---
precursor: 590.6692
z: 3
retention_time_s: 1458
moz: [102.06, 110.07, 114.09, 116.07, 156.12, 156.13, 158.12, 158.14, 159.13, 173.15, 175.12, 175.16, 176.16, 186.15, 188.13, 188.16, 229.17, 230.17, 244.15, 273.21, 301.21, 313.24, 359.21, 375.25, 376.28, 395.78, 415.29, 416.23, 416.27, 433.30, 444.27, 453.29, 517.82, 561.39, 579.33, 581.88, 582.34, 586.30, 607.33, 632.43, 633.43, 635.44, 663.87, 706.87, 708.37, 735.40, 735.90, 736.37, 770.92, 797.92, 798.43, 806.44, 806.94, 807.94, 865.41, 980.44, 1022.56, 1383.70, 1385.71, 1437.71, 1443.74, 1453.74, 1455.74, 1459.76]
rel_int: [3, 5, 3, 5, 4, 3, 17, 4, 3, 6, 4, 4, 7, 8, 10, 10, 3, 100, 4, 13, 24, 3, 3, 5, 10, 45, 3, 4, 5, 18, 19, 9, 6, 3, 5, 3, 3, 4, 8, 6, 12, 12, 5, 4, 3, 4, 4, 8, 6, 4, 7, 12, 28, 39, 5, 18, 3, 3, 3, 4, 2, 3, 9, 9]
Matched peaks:
mz,ion
376.28,y1+ +K(tmt)
433.30,y2+ +G
395.78,y3++ +K(tmt)
453.29,y4++ +D
517.82,y5++ +E
582.34,y6++ +E
663.87,y7++ +Y
735.40,y8++ +E(me)
301.21,b1+ +(tmt)-A
444.27,b2+ +E(me)
607.33,b3+ +Y
736.37,b4+ +E
865.41,b5+ +E
980.44,b6+ +D
415.29,y2-H2O+
273.21,a1+
416.27,a2+
579.33,a3+
708.37,a4+
102.06,E immonium
230.17,intact tag
735.90,y8++ isotope
Top hit: (tmt)-AE(me)YEEDK(tmt)GK(tmt) [fairly high]
Monoisotopic mass: 1768.9816 Da; Precursor mass error: +2.4 ppm; Matched intensity: 52%; Cleavages seen: 8 of 8; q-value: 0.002; Protein: Nebulin (Neb, A0A571BF58); Protein positions: 702-710; Precursor neutral mass: 1768.986 Da

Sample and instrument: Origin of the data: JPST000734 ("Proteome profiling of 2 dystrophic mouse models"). Species: Mus musculus. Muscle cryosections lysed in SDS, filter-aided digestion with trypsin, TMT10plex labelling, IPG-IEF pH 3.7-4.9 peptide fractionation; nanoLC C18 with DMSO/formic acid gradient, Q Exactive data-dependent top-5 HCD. The peptides result from digestion with trypsin. The spectra come from Q Exactive, and fragmentation was by HCD.